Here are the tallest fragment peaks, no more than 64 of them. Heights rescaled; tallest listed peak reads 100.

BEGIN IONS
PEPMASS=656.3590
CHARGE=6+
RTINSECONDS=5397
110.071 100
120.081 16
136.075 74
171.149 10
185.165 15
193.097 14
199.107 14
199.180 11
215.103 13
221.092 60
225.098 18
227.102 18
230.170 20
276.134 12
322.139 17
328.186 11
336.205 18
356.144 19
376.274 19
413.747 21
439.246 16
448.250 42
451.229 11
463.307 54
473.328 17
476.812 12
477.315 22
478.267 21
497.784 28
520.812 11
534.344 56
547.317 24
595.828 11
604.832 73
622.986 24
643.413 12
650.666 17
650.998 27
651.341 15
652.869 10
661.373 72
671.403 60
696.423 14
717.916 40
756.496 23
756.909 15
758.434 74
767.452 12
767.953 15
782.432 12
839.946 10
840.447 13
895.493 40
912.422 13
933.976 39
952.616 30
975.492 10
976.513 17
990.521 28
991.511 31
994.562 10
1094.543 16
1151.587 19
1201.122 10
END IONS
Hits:
1. YGTPEELK[TMT6plex]ELVDTAHSMGIVVLLDVVHSHASK[TMT6plex] [0.90]
Molecular formula: C170[13C]8H288N42[15N]2O53S
Mass error: -0.5 ppm
Bond coverage: 15 of 31
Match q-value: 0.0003
Order not shown by the fragments: Y1-G2, P4-G18, I19-V20
Matched peaks: 110.071 = H immonium, 136.075 = Y immonium, 758.434 = y5, 604.832 = y9 2+, 661.373 = y10 2+, 671.403 = y4, 221.092 = b2, 534.344 = y3, 463.307 = y2, 448.250 = y6 2+, 717.916 = y11 2+, 895.493 = y6, 991.511 = b16-H2O 2+, 497.784 = y7 2+, 547.317 = y8 2+, 230.170 = tag ion, 356.144 = int. PEE, 376.274 = y1, 225.098 = int. HS, 336.205 = y4 2+, 227.102 = int. PE, 322.139 = b3, 1094.543 = b18 2+, 439.246 = y6-H2O 2+, 767.953 = y12 2+ isotope, 193.097 = a2, 199.107 = int. TP, 215.103 = int. VD, 767.452 = y12 2+, 595.828 = y9-H2O 2+, 451.229 = int. DVVH, 328.186 = int. LVD, 994.562 = y7

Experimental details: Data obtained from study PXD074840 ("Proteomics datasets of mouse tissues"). Organism: Mus musculus. Sample details: strain: C57BL/6N; sex: male and female mixed in TMT set. Enzymatic digestion was performed using trypsin. For these measurements the instrument was Orbitrap Exploris 240 and fragmentation was done by HCD.